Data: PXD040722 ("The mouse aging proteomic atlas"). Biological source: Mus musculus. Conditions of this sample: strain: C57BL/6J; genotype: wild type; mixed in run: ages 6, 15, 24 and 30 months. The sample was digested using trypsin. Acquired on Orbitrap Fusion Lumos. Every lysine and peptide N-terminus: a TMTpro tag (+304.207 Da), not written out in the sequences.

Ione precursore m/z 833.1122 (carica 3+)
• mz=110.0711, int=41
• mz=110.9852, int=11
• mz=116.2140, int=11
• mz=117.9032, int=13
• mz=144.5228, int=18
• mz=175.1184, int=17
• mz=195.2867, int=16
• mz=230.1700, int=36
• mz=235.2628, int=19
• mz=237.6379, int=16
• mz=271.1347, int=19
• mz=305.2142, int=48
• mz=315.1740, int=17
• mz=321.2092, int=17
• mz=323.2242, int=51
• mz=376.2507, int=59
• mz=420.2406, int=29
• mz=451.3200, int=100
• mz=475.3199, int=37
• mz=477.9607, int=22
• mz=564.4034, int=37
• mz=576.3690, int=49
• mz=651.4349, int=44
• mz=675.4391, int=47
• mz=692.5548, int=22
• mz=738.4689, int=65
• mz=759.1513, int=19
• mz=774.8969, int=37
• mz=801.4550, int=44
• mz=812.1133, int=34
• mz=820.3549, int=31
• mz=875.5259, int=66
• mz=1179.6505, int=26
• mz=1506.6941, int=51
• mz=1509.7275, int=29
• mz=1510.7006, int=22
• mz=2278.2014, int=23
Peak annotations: 110.07: H immonium | 305.21: tag ion | 376.25: b1 | 451.32: y1 | 475.32: b2 | 564.40: y2 | 576.37: b3 | 651.43: y3 | 675.44: b4 | 738.47: y4 | 875.53: y5 | 1506.69: b12-17
Proposed sequence: AVTVTM[Oxidation]GDEQGNVHSSLK
Estimated probability: 99%
Molecular formula: C93[13C]14H179N25[15N]4O36S
Matched intensity: 52%
Backbone bonds with an ion: 9 of 17
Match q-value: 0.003
Source protein: Ryanodine receptor 1 (Ryr1, E9PZQ0)
Stretches of unproven order: T5-V13